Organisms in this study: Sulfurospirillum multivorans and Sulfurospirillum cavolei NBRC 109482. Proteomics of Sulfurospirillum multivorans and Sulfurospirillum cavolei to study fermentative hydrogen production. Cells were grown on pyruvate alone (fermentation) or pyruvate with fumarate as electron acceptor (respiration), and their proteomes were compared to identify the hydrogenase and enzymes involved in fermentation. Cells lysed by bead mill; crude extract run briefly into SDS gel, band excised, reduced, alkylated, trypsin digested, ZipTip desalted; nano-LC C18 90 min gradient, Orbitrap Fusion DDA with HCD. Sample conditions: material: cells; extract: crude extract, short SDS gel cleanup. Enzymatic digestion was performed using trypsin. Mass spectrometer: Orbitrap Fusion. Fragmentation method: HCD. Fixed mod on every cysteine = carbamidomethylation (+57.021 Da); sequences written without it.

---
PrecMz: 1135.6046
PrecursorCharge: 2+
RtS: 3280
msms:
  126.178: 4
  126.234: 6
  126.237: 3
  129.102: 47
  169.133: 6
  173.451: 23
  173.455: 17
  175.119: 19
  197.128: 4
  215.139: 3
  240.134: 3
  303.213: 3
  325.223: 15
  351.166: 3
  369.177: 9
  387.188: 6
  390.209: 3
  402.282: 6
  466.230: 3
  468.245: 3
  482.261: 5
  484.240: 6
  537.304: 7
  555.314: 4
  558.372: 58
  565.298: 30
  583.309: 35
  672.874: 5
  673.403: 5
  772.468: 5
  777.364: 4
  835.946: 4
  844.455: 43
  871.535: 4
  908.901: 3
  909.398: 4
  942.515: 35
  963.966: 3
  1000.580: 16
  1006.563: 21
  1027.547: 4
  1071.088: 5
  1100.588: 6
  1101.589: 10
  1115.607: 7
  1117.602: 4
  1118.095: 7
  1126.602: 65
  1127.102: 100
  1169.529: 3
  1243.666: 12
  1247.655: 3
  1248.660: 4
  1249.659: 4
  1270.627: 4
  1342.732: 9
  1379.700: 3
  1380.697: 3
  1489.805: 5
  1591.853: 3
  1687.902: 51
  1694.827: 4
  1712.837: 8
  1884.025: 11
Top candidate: EEKPVPTFVQDEVVDGVVKR
Confidence: confident
Molecular formula: C101H164N26O33
Mass error: -0.3 ppm
Matched intensity: 76%
Backbone bonds with an ion: 17 of 19
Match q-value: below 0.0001
Protein match: Polyribonucleotide nucleotidyltransferase (pnp, A0AA86DXI2)
Location: 669-688
Species: Sulfurospirillum multivorans
Order not fixed by the main ion series: P6-T7, G16-V17
What each peak is:
169.133	internal PV-28
175.119	y1
197.128	internal PV
303.213	y2
325.223	internal KPV
369.177	b3-18
387.188	b3
402.282	y3
466.230	b4-18
484.240	b4
555.314	a5
558.372	y5
565.298	b5-18
583.309	b5
673.403	y6
772.468	y7
835.946	y15-17^2+
844.455	y15^2+
871.535	y8
942.515	y17^2+
1000.580	y9
1006.563	y18^2+
1027.547	b9
1071.088	y19^2+
1115.607	y10
1126.602	prec-18^2+
1127.102	prec-17^2+
1243.666	y11
1270.627	b11
1342.732	y12
1489.805	y13
1687.902	y15
1694.827	b15-18
1712.837	b15
1884.025	y17